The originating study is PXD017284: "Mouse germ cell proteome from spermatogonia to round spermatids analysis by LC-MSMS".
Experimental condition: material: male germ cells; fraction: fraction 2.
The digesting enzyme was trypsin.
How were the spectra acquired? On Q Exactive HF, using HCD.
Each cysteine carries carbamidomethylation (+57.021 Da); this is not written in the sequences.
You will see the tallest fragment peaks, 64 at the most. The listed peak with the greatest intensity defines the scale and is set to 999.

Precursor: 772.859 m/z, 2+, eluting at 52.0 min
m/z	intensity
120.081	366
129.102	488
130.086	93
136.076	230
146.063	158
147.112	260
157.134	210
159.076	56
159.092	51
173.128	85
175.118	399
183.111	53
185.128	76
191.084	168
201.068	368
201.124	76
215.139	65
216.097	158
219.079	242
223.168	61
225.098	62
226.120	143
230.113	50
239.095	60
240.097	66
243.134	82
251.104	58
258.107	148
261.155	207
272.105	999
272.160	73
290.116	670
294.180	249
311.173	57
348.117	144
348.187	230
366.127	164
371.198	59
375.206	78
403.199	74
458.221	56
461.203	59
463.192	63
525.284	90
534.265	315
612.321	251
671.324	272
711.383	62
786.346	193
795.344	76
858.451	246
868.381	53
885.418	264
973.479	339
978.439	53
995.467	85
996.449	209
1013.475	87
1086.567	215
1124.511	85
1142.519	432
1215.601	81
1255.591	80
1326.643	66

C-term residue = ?
Lysine (K)

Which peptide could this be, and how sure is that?
1. MSALEQVDHWSNK (secure)

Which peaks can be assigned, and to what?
[(147.112, "y(1)"), (261.155, "y(2)"), (348.187, "y(3)"), (534.265, "y(4)"), (671.324, "y(5)"), (786.346, "y(6)"), (885.418, "y(7)"), (1013.475, "y(8)"), (1142.519, "y(9)"), (1255.591, "y(10)"), (1326.643, "y(11)"), (219.079, "b(2)"), (290.116, "b(3)"), (403.199, "b(4)"), (129.102, "y(1)-H2O"), (130.086, "y(1)-NH3"), (995.467, "y(8)-H2O"), (996.449, "y(8)-NH3"), (1124.511, "y(9)-H2O"), (201.068, "b(2)-H2O"), (272.105, "b(3)-H2O"), (191.084, "a(2)"), (375.206, "a(4)"), (157.134, "int AL-CO"), (159.076, "int SA"), (185.128, "int AL"), (215.139, "int LE-CO"), (230.113, "int EQ-CO"), (240.097, "int EQ-H2O"), (243.134, "int LE"), (258.107, "int EQ"), (272.160, "int SAL"), (159.092, "imm W")]
Probably mixed in: LSQELDFVSHNVR, charge 2, m/z 772.39; its peaks: y(1) 175.118, b(2) 201.124, b(4) 458.221, y(4) 525.284, y(5) 612.321, y(6) 711.383, y(7) 858.451, y(8) 973.479, y(9) 1086.567, y(10) 1215.601